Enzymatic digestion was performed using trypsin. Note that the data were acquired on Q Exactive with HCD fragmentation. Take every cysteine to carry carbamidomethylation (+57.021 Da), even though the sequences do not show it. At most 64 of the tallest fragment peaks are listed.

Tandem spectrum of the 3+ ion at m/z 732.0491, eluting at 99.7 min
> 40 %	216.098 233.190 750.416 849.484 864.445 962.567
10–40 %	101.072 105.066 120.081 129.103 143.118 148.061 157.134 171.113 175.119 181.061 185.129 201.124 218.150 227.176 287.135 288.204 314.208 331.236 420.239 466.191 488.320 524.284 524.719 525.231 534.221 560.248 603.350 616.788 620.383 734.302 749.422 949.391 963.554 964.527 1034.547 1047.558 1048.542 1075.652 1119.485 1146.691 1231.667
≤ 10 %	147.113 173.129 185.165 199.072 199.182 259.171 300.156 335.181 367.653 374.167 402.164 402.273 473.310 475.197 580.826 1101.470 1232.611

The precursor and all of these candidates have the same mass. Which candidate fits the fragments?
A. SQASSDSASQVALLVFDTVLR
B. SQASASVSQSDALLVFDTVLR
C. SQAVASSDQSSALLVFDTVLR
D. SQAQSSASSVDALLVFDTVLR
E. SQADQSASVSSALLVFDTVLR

Answer: A, SQASSDSASQVALLVFDTVLR. Match counts for b and y ions: 15 for A, 13 for B, 12 for C, 12 for D and 13 for E.

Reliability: very strong
Assigned peaks:
y6	750.416
y7	849.484
b2	216.098
y8	962.567
int(AL-CO)	157.134
y4	488.320
y9	1075.652
int(AL)	185.129
y5	603.350
b10	949.391
y10	1146.691
imm F	120.081
b3	287.135
y1	175.119
imm Q	101.072
int(TV)	201.124
int(VA-CO)	143.118
b12	1119.485
y2	288.204
int(VA)	171.113
b8	734.302
int(LL)	227.176
int(TVL)	314.208
int(TV-CO)	173.129
b2-NH3	199.072
int(LL-CO)	199.182
int(LLVF)	473.310
b4	374.167